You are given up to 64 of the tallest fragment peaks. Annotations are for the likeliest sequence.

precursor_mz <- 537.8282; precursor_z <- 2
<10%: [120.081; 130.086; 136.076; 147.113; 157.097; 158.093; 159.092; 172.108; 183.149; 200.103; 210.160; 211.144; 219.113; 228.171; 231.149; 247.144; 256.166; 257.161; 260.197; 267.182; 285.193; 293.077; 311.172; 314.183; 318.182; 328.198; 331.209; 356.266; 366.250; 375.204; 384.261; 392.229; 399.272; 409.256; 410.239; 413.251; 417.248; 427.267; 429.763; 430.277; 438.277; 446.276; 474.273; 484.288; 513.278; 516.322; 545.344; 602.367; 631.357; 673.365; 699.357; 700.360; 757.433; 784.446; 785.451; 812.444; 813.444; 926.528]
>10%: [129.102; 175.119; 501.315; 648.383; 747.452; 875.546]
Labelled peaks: [(175.12, "y1"), (331.21, "y3"), (430.28, "y4"), (501.32, "y5"), (648.38, "y6"), (747.45, "y7"), (875.55, "y8"), (438.28, "y8²⁺"), (200.10, "b2"), (328.20, "b3"), (427.27, "b4"), (158.09, "y1-NH3"), (257.16, "y2-NH3"), (314.18, "y3-NH3"), (413.25, "y4-NH3"), (484.29, "y5-NH3"), (631.36, "y6-NH3"), (429.76, "y8-NH3²⁺"), (311.17, "b3-NH3"), (409.26, "b4-H2O"), (410.24, "b4-NH3"), (392.23, "b8-H2O²⁺"), (172.11, "a2"), (399.27, "a4"), (129.10, "internal VG-CO"), (157.10, "internal VG"), (219.11, "internal FA"), (228.17, "internal VK"), (247.14, "internal VF"), (256.17, "internal VGV"), (318.18, "internal VFA"), (375.20, "internal FAVG"), (417.25, "internal VFAV"), (446.28, "internal KVFA"), (120.08, "Imm-F")]
Rank 1: [Carbamyl]-GVKVFAVGVR - near certain, 99%
PTMs: carbamylation on the N-terminus
Theoretical neutral mass: 1073.6346 Da
Precursor mass error: +6.8 ppm
Taxon: Homo sapiens
Neutral mass: 1073.642 Da

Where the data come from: Sample: Homo sapiens. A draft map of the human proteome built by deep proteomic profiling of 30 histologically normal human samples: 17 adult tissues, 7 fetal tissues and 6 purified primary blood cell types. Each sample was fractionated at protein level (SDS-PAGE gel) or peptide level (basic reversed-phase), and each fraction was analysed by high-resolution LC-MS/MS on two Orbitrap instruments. Sample details: clinical group: histologically normal; time: adult; material: gallbladder; extract: basic reversed-phase peptide fractionation; method: basic reversed-phase fractionation, LTQ Orbitrap Elite; fraction: 19. Proteins were cut into peptides with trypsin. Fragmentation type: HCD.